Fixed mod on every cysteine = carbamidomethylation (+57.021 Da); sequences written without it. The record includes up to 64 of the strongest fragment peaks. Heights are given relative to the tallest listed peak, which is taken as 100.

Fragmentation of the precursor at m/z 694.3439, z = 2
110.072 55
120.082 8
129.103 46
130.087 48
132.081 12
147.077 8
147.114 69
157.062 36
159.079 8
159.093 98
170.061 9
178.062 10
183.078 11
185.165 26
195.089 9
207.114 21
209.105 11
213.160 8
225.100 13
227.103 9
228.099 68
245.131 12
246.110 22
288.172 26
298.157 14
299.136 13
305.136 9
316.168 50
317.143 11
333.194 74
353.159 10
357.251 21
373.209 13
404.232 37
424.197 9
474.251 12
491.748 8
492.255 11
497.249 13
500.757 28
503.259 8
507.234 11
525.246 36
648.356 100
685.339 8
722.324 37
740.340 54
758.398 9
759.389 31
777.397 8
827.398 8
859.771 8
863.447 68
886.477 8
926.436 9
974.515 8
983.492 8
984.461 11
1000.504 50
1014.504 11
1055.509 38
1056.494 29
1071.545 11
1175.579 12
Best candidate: SSAAAHSQPFAWK, probability 0.99
Modifications: none | Molecular formula: C63H90N18O18 | Precursor mass error: +3.7 ppm | Backbone bonds with an ion: 8 of 12 | Source protein: Gem-associated protein 4 (GEMIN4, P57678) | Protein positions: 54-66 | Species: Homo sapiens | Observed mass: 1386.673 Da
Labelled peaks:
110.072,imm(H)
120.082,imm(F)
129.103,y1-H2O
130.087,y1-NH3
147.077,a2
147.114,y1
157.062,b2-H2O
159.079,SA internal
159.093,imm(W)
209.105,AH internal
225.100,HS internal
228.099,b3-H2O
245.131,PF internal
246.110,b3
299.136,b4-H2O
316.168,y2-NH3
333.194,y2
353.159,HSQ internal
404.232,y3
424.197,AHSQ internal
491.748,y8-H2O 2+
497.249,a6
500.757,y8 2+
507.234,b6-H2O
525.246,b6
648.356,y5
685.339,p-H2O 2+
722.324,b8-H2O
740.340,b8
759.389,y6-NH3
863.447,y7
984.461,b10
1000.504,y8
1071.545,y9

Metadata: This sample is of Homo sapiens origin. Peptide fragmentation: HCD.